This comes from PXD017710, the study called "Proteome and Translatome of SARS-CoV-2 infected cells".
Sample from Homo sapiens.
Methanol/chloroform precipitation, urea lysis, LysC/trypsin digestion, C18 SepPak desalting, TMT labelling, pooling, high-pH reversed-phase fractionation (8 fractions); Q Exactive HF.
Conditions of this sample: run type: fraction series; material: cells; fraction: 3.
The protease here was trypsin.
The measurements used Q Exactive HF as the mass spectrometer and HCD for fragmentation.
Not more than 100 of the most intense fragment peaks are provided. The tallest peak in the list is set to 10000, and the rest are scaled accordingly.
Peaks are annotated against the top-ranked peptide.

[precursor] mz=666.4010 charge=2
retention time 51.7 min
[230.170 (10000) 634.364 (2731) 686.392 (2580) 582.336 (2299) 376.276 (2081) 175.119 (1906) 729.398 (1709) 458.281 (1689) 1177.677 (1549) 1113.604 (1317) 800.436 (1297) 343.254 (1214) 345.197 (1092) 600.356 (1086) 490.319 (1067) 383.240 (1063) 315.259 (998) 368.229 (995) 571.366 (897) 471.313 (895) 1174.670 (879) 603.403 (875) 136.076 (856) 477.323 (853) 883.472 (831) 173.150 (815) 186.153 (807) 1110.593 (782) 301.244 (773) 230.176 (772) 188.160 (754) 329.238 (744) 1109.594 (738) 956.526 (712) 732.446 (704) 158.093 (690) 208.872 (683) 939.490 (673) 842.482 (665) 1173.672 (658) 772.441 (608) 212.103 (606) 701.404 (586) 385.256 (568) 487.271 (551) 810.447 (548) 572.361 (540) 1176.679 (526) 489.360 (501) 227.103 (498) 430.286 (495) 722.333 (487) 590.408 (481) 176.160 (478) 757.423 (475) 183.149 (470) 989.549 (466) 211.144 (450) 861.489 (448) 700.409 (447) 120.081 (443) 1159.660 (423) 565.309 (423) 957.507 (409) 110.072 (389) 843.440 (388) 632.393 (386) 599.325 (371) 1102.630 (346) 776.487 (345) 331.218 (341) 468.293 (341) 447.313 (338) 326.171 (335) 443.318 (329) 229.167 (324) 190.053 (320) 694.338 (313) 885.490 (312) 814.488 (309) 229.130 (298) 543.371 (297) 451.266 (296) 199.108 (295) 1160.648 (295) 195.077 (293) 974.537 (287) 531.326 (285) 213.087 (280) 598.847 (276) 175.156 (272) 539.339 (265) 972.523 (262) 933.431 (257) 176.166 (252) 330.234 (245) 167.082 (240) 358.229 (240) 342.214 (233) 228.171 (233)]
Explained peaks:
376.276,y1
490.319,y2
603.403,y3
732.446,y4
861.489,y5
989.549,y6
343.254,b1
471.313,b2
600.356,b3
729.398,b4
842.482,b5
956.526,b6
972.523,y6-NH3
315.259,a1
443.318,a2
572.361,a3
701.404,a4
814.488,a5
230.170,whole tag
Shortlist: {"[+229.1629]-LQEELNK[+229.1629]": "50%", "[+229.1629]-IQEELNK[+229.1629]": "50%"}
The I/L forms fit the peaks equally well.
Precursor neutral mass: 1330.787 Da
Probably co-isolated: [+229.1629]-VELDNM[+15.9949]PLR/2 at m/z 666.36, with y1 175.119, y3 385.256, b2 458.281, b3 571.366, b4 686.392, b5 800.436